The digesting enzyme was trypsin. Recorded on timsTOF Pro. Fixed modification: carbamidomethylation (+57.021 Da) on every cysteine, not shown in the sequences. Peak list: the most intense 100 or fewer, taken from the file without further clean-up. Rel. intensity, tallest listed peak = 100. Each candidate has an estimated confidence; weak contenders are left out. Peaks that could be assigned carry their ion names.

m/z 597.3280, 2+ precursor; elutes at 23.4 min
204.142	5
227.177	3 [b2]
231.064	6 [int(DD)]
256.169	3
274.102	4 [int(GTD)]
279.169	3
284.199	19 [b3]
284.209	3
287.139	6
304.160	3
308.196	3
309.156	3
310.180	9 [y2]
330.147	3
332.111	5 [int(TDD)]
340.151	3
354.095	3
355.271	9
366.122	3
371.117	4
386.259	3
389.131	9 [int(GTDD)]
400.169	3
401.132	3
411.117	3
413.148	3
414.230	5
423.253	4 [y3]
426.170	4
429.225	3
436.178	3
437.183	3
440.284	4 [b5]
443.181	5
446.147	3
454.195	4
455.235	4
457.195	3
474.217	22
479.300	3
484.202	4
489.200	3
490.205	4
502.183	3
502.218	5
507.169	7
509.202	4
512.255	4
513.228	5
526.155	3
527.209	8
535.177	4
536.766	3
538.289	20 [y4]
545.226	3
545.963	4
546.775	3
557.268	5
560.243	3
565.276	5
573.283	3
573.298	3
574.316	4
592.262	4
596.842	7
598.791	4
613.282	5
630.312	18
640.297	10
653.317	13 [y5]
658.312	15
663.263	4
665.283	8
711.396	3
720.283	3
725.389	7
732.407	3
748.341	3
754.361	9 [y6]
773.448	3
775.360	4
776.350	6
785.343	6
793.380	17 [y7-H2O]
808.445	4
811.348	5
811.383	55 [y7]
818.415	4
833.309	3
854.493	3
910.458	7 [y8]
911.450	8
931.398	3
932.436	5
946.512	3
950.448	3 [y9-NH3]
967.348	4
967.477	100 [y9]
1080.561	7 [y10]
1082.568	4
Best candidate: LLGVGTDDLYK - 0.99
Mods: none | Theoretical neutral mass: 1192.6340 Da | Share of listed intensity explained: 44% | Neutral mass: 1192.641 Da